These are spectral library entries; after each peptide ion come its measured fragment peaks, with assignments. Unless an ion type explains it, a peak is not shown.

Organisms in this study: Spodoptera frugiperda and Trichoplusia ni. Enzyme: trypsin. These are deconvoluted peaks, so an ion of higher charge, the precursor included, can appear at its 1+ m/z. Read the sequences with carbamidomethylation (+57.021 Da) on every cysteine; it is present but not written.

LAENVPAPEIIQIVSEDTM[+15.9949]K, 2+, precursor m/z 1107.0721
157.134(3) "a2"
169.097(3) "PA internal"
185.128(16) "b2"
186.124(7) "NV-CO internal"
201.087(6) "AE internal"
214.119(6) "NV internal"
226.082(10) "EN-H2O internal"
227.103(9) "PE internal"
244.092(18) "EN internal"
314.171(15) "b3"
315.130(14) "AEN internal"
325.150(2) "ENV-H2O internal"
340.186(11) "PEI internal"
343.163(7) "ENV internal"
395.193(16) "y3"
400.220(3) "a4"
414.198(16) "AENV internal"
428.214(34) "b4"
453.272(5) "PEII internal"
499.289(18) "a5"
508.279(14) "PAPEI internal"
510.253(10) "b5-NH3"
527.284(26) "b5"
581.330(7) "PEIIQ internal"
621.364(11) "PAPEII internal"
662.297(7) "y6-CH4SO"
694.415(7) "PEIIQI internal"
726.293(16) "y6"
759.891(3) "y13 2+"
761.370(8) "y7-CH4SO"
825.367(19) "y7"
938.456(10) "y8"
1002.510(6) "y9-CH4SO"
1066.516(12) "y9"
1115.596(10) "y10-CH4SO"
1179.604(9) "y10"
1292.684(12) "y11"
1454.773(28) "y13-CH4SO"
1518.764(32) "y13"
1622.866(100) "y15-CH4SO"
1686.859(97) "y15"
Est. probability: 0.99